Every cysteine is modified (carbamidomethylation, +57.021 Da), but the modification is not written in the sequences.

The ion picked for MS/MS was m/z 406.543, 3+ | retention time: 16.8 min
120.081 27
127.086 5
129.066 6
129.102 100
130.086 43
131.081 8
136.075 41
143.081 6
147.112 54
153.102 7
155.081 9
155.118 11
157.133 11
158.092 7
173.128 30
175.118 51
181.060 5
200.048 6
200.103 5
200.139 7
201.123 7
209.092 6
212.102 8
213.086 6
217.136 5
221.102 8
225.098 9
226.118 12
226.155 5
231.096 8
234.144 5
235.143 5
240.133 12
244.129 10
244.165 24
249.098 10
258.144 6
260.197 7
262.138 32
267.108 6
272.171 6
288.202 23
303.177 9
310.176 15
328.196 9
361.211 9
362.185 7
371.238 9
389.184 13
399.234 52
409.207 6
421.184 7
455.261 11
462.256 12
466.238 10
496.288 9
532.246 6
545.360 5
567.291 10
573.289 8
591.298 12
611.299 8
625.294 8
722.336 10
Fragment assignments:
y1 147.112
y2 262.138
y3 361.211
y4 462.256
y5 591.298
y6 722.336
b2 200.139
b4 328.196
b5 399.234
b6 496.288
y1-H2O 129.102
y1-NH3 130.086
y2-H2O 244.129
y5-H2O 573.289
b3-NH3 240.133
b3-H2O++ 120.081
a5 371.238
internal-AGA 200.103
Rank 1: KAGAAPMETVDK (0.99)
Modifications: none | Monoisotopic mass: 1216.6122 Da | Intensity explained: 47% | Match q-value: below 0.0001 | Protein's organism: Mus musculus

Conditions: The sample was sourced from Mus musculus. Experimental condition: material: male germ cells; fraction: fraction 1. Digestion enzyme: trypsin. Instrument and fragmentation method: Q Exactive HF, HCD.